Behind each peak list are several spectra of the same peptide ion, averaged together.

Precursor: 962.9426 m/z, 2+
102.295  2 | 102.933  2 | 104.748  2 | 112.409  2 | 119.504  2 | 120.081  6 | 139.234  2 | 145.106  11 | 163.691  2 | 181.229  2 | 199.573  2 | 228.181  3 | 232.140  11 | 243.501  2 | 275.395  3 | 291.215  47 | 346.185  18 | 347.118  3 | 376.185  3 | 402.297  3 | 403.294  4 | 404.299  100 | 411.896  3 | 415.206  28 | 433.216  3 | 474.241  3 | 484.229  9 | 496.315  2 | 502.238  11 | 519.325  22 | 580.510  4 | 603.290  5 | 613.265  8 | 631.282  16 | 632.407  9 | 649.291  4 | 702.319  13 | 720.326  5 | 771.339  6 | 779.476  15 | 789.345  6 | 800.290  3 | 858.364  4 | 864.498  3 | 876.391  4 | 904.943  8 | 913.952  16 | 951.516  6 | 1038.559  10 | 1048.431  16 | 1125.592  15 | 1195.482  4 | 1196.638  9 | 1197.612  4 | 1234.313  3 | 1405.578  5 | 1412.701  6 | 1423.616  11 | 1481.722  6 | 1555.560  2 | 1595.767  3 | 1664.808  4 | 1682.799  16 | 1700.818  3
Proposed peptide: [iTRAQ4plex]-SNS[Phospho]SEASSGDFLDLK[iTRAQ4plex] - 0.50; or [iTRAQ4plex]-SNSS[Phospho]EASSGDFLDLK[iTRAQ4plex] - 0.45
Explained peaks for the leading candidate: 291.215 y1, 404.299 y2, 519.325 y3, 632.407 y4, 779.476 y5, 951.516 y7, 1038.559 y8, 1125.592 y9, 1196.638 y10, 1412.701 y12, 232.140 b1, 346.185 b2, 800.290 b6, 1481.722 y13-H3PO4, 1595.767 y14-H3PO4, 415.206 b3-H3PO4, 502.238 b4-H3PO4, 631.282 b5-H3PO4, 702.319 b6-H3PO4, 789.345 b7-H3PO4, 876.391 b8-H3PO4, 1048.431 b10-H3PO4, 1195.482 b11-H3PO4, 1423.616 b13-H3PO4, 913.952 prec-H3PO4++, 347.118 SSGD internal, 376.185 DFL internal, 120.081 Imm-F, 145.106 tag ion

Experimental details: Sample: Mus musculus. Fragmentation used: HCD.